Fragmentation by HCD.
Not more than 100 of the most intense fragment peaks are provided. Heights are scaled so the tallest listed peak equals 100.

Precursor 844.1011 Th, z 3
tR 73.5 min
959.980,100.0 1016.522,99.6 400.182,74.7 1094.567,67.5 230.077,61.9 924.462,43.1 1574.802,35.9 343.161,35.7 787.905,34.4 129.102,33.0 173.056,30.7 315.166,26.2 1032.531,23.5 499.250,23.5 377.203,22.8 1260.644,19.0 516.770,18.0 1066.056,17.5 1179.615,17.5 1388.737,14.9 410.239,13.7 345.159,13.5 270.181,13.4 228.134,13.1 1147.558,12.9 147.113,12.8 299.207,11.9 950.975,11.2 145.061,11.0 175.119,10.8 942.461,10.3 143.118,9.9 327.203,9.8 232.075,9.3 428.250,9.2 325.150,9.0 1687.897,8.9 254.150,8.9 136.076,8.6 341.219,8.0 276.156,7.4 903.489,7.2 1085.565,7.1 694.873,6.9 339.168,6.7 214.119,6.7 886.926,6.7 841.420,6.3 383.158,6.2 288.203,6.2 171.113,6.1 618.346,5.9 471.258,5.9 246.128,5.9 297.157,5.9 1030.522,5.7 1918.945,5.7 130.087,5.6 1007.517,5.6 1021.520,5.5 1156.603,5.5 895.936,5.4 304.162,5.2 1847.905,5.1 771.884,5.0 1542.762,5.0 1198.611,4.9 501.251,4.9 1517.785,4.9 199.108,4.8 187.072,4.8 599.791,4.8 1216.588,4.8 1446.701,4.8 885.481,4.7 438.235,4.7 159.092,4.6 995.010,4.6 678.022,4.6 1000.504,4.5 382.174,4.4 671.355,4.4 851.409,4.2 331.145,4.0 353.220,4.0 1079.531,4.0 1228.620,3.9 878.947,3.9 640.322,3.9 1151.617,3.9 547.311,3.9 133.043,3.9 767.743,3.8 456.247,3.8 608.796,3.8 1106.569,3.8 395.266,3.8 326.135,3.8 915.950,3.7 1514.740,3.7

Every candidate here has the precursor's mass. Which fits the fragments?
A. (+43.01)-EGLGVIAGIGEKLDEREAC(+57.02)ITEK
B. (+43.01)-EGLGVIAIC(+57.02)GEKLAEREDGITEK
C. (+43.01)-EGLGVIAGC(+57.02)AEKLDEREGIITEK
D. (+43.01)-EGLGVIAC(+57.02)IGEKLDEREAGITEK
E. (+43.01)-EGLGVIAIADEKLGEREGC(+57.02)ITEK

Answer: D
Compare the matched b and y ions: 17 for A, 24 for B, 19 for C, 29 for D and 16 for E.

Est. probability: 99%
Peak assignments: 129.10 -> y1-H2O, 130.09 -> y1-NH3, 133.04 -> imm C(cam), 143.12 -> int. GL-CO, 145.06 -> a1, 147.11 -> y1, 171.11 -> int. GL, 173.06 -> b1, 187.07 -> int. GE, 228.13 -> int. GLG, 230.08 -> b2, 232.08 -> int. AC(+57.02), 270.18 -> int. LGV, 276.16 -> y2, 315.17 -> a3, 325.15 -> b3-H2O, 327.20 -> int. GLGV, 331.15 -> int. C(+57.02)IG, 341.22 -> int. GVIA, 343.16 -> b3, 345.16 -> int. IAC(+57.02), 377.20 -> y3, 382.17 -> b4-H2O, 400.18 -> b4, 428.25 -> int. IGEK, 471.26 -> a5, 499.25 -> b5, 516.77 -> y9++, 547.31 -> y5, 618.35 -> y6, 694.87 -> y12++, 767.74 -> y21+++, 787.91 -> y14++, 885.48 -> y8-H2O, 903.49 -> y8, 915.95 -> y16-NH3++, 924.46 -> y16++, 950.98 -> y17-H2O++, 959.98 -> y17++, 1007.52 -> y18-H2O++, 1016.52 -> y18++, 1032.53 -> y9, 1066.06 -> y19++, 1085.57 -> y20-H2O++, 1094.57 -> y20++, 1147.56 -> y10, 1179.62 -> y22++, 1260.64 -> y11, 1388.74 -> y12, 1517.79 -> y13, 1574.80 -> y14, 1687.90 -> y15, 1847.91 -> y16, 1918.95 -> y17